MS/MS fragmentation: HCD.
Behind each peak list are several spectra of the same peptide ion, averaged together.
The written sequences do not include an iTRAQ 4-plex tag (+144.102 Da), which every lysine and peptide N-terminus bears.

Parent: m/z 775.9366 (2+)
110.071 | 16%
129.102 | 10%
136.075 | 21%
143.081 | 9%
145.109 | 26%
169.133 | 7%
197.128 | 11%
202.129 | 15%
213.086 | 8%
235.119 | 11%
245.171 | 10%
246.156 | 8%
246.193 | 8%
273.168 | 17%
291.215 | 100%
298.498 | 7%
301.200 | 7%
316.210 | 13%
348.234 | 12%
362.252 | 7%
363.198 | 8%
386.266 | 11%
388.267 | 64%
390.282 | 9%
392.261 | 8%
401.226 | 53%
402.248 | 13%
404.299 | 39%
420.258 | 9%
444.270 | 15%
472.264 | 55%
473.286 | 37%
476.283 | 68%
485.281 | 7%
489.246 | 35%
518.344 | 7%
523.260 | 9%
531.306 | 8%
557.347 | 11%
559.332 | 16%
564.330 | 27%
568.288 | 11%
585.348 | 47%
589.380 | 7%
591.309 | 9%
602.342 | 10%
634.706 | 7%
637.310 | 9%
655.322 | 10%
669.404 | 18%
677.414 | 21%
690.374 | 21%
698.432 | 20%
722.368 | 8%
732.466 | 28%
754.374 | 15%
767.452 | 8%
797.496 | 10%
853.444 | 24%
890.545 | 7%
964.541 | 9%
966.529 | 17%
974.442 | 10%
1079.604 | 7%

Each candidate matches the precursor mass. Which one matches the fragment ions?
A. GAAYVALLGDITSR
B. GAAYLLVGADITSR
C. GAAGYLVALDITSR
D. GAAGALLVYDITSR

D, that is, GAAGALLVYDITSR. b and y ions matched in the spectrum: 6 for A, 5 for B, 6 for C and 14 for D.

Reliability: 99%
Assigned peaks: y3 at 363.198 | y4 at 476.283 | y5 at 591.309 | y6 at 754.374 | y7 at 853.444 | y8 at 966.529 | y9 at 1079.604 | b1 at 202.129 | b2 at 273.168 | b4 at 401.226 | b5 at 472.264 | b6 at 585.348 | b7 at 698.432 | b8 at 797.496 | y9-H2O 2+ at 531.306 | a2 at 245.171 | a3 at 316.210 | a5 at 444.270 | a6 at 557.347 | Y immonium at 136.075 | cleaved tag at 145.109